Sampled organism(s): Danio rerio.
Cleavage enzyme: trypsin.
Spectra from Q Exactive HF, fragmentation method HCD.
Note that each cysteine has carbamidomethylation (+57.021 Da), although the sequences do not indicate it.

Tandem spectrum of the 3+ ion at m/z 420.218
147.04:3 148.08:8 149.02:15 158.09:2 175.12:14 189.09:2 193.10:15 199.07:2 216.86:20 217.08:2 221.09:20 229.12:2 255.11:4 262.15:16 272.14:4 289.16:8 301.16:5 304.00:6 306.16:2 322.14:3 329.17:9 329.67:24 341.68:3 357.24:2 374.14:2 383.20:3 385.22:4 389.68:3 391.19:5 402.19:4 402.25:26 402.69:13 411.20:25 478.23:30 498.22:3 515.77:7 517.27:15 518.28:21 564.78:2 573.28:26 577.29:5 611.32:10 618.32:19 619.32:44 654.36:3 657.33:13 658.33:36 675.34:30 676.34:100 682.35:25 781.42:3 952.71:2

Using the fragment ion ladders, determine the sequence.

The precursor's neutral mass is 1257.632 Da, given m/z 420.218 and charge 3+.

In the y series, reading runs from the C-terminus and begins at water plus a proton (19.018):
y1 175.12: +156.10 = R
y2 262.15: +87.03 = S
y3 391.19: +129.04 = E
y4 478.23: +87.04 = S
y5 577.29: +99.06 = V
MH+ minus the last y ion: 681.35 = an unread stretch

b series from the N-terminal end, starting value H+ (1.007):
b2 229.12: +228.11 = a gap consistent with D + L/I, or E + V, or M + P
b3 385.22: +156.10 = R
b5 611.32: +226.10 = a gap consistent with E + P
b6 682.35: +71.03 = A
b7 781.42: +99.07 = V

These steps get as far as {228.11}R{226.10}AVSESR, leaving the gaps open.

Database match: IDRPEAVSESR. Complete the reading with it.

228.11 Da is ID, whose residues add up to 228.111.
226.10 Da is PE, whose residues add up to 226.095.
Total: 1257.631 Da calculated, 1257.632 Da from the precursor.

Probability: 99%
Fragment assignments: y1-NH3 at 158.09, y1 at 175.12, b2 at 229.12, y2 at 262.15, b5++ at 306.16, b6++ at 341.68, int. RPE at 383.20, b3 at 385.22, y3 at 391.19, y4 at 478.23, y9++ at 515.77, y10++ at 573.28, y5 at 577.29, b5 at 611.32, a6 at 654.36, b6 at 682.35, b7 at 781.42
Another precursor seems to contribute: YGTDLNR, 2+, precursor 419.71. Ions: b2 at 221.09, y2 at 289.16, b3 at 322.14, y3 at 402.25, y4 at 517.27, y5 at 618.32, y6 at 675.34